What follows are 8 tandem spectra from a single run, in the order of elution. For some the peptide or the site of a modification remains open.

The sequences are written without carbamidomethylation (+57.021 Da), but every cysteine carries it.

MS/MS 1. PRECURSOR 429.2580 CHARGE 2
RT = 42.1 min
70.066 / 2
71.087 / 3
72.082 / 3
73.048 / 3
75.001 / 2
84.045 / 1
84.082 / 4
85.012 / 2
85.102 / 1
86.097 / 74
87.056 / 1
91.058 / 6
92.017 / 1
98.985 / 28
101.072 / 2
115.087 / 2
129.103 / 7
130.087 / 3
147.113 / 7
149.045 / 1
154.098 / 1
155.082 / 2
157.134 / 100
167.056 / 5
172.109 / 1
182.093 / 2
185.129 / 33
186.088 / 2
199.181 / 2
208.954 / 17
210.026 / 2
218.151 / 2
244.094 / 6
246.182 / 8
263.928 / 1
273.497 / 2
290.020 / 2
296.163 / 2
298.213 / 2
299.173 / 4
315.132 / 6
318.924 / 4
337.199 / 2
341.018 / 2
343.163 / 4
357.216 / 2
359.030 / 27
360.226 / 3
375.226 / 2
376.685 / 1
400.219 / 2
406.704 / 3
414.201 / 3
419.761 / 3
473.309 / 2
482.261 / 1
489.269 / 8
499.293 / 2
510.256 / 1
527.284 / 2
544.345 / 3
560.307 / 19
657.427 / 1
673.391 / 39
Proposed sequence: AILANEVK
Assignment confidence: 95%
Formula: C38H68N10O12 | Theoretical neutral mass: 856.5018 Da | Intensity explained: 69% | Bonds covered: 6 of 7 | Residues whose order the peaks leave open: A1-I2
Identified fragments: 147.113 = y1; 246.182 = y2; 375.226 = y3; 489.269 = y4; 560.307 = y5; 673.391 = y6; 337.199 = y6++; 185.129 = b2; 298.213 = b3; 129.103 = y1-H2O; 130.087 = y1-NH3; 357.216 = y3-H2O; 157.134 = a2; 186.088 = int AN; 244.094 = int NE; 299.173 = int LAN; 315.132 = int ANE; 343.163 = int NEV; 414.201 = int ANEV; 72.082 = V immonium; 84.045 = E-H2O immonium; 84.082 = K-NH3 immonium; 86.097 = L/I immonium; 87.056 = N immonium

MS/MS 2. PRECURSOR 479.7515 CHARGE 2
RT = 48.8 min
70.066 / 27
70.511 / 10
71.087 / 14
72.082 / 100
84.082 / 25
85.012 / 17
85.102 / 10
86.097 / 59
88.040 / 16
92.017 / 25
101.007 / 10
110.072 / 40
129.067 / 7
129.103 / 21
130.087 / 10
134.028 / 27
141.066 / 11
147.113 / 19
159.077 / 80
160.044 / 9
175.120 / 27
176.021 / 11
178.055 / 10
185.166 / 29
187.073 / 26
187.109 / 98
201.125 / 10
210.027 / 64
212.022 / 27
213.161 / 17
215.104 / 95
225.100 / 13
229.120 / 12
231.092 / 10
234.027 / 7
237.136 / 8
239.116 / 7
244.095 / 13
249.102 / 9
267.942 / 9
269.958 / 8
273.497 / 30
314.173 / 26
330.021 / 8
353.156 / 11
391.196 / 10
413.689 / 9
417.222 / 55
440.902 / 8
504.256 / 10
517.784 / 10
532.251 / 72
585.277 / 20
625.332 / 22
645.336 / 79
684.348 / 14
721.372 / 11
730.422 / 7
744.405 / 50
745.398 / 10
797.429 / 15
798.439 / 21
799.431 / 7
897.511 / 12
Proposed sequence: DVVLDGQGR
Assignment confidence: 85%
Other candidates: anything else - 15%
Formula: C39H67N13O15 | Theoretical neutral mass: 957.4880 Da | Intensity explained: 48% | Bonds covered: 5 of 8 | Residues whose order the peaks leave open: D1-V2, G6-G8
Identified fragments: 175.120 = y1; 417.222 = y4; 532.251 = y5; 645.336 = y6; 744.405 = y7; 215.104 = b2; 314.173 = b3; 88.040 = a1; 187.109 = a2; 185.166 = int VL-CO; 201.125 = int LD-CO; 213.161 = int VL; 229.120 = int LD; 72.082 = V immonium; 86.097 = L/I immonium
Probable co-eluting peptide: DAGASHVIVGHSER (3+, m/z 478.91): 187.073 = b2; 244.095 = b3; 391.196 = y3; 585.277 = y5; 684.348 = y6; 797.429 = y7

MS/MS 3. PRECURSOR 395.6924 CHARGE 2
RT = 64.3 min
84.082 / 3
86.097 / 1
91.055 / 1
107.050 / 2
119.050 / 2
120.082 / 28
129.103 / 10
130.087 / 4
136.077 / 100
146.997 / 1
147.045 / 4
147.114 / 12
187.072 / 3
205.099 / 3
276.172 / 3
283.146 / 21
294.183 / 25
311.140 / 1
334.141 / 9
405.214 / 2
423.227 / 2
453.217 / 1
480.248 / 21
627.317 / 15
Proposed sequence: unknown

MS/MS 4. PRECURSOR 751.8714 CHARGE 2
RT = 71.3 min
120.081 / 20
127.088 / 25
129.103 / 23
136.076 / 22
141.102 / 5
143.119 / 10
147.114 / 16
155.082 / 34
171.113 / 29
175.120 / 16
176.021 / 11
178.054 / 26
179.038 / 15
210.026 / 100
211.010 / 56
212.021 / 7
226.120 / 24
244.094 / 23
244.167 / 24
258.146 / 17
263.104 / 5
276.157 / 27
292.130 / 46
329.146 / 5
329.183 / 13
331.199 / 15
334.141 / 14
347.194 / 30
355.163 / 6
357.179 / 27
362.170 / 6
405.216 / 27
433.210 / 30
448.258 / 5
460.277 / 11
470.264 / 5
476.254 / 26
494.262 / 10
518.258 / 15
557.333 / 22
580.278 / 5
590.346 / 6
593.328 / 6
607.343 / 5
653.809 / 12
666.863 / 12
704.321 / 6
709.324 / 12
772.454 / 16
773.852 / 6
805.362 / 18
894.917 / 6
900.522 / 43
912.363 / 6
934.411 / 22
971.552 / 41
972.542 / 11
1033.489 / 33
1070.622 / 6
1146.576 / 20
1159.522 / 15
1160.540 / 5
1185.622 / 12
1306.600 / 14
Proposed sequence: GDALLVEAADGSEQK
Assignment confidence: 90%
Formula: C62H103N17O26 | Theoretical neutral mass: 1501.7260 Da | Intensity explained: 18% | Bonds covered: 6 of 14 | Residues whose order the peaks leave open: G1-A3, A8-Q14
Identified fragments: 147.114 = y1; 805.362 = y8; 934.411 = y9; 1033.489 = y10; 1146.576 = y11; 244.094 = b3; 357.179 = b4; 470.264 = b5; 129.103 = y1-H2O; 258.146 = y2-NH3; 329.183 = a4
Probable co-eluting peptide: VAFDVAGASKPAIEK (2+, m/z 751.91): 171.113 = b2; 276.157 = y2; 433.210 = b4; 460.277 = y4; 557.333 = y5; 900.522 = y9; 971.552 = y10; 1070.622 = y11

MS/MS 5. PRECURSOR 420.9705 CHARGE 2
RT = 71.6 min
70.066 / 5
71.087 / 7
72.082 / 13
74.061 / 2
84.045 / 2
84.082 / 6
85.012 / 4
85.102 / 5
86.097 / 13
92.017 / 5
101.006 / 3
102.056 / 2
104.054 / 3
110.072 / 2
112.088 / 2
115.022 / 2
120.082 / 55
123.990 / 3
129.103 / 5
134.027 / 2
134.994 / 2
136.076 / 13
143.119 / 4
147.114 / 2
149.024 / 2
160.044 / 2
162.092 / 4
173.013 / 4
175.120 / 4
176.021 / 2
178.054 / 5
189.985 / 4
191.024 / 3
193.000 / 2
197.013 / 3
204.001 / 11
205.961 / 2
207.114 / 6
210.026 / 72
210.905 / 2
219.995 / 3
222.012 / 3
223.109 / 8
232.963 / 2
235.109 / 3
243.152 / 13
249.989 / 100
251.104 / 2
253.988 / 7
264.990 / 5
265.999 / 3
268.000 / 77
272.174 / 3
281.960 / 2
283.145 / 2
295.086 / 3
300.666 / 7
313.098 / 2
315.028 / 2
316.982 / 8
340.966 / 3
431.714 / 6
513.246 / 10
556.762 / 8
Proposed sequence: not identified

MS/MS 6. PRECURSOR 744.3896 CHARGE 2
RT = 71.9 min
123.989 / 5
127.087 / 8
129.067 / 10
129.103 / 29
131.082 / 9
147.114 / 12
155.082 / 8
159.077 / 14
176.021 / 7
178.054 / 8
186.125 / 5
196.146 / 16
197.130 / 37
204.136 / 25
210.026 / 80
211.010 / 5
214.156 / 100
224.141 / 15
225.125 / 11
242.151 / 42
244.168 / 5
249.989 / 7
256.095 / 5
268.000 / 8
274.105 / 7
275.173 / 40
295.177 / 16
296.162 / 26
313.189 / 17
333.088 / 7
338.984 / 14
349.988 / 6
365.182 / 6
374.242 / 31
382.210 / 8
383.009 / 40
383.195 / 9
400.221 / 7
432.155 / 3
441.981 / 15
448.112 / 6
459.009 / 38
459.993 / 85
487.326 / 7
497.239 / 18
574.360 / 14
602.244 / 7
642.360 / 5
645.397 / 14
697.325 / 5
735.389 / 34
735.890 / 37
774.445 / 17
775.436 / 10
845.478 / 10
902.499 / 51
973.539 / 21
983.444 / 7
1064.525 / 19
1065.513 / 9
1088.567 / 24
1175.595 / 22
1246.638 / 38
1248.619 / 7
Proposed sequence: none found
Seems to contain ions of: QIASNAGAEASIVAGK (2+, m/z 743.90): 147.114 = y1; 204.136 = y2; 242.151 = b2; 275.173 = y3; 313.189 = b3; 374.242 = y4; 400.221 = b4; 487.326 = y5; 574.360 = y6; 645.397 = y7; 845.478 = y9; 902.499 = y10

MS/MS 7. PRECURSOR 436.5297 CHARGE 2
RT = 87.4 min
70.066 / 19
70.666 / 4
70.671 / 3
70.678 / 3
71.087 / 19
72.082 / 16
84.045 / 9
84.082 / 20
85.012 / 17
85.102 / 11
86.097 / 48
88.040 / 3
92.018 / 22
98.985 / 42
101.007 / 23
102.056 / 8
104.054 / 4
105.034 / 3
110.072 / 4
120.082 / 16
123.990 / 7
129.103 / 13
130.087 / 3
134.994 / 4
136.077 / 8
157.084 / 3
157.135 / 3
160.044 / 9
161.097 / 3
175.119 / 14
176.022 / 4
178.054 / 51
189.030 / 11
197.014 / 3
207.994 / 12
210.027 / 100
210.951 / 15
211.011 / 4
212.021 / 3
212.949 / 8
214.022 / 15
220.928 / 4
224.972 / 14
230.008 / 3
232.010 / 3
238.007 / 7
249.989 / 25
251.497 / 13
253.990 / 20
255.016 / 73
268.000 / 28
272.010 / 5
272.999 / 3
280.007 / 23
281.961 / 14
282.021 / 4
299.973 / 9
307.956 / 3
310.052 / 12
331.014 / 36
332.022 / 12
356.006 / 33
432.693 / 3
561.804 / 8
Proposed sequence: not identified

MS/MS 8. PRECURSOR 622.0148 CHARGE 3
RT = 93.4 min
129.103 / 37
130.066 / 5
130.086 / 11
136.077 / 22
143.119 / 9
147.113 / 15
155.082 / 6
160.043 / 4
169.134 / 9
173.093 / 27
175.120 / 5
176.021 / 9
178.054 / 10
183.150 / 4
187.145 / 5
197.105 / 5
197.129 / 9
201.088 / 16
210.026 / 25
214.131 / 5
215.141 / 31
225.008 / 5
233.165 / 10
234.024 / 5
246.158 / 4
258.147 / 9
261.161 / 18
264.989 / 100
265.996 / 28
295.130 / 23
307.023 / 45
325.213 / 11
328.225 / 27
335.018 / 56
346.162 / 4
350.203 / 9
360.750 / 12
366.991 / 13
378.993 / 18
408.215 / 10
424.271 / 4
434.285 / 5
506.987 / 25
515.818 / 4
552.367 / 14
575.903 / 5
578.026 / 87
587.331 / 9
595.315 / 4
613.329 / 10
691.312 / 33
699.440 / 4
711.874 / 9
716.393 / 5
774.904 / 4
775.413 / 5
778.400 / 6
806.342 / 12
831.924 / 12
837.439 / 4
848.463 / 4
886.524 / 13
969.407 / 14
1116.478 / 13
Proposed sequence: no reliable match

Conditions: Enzymatic digestion was performed using trypsin. Spectra from Q Exactive.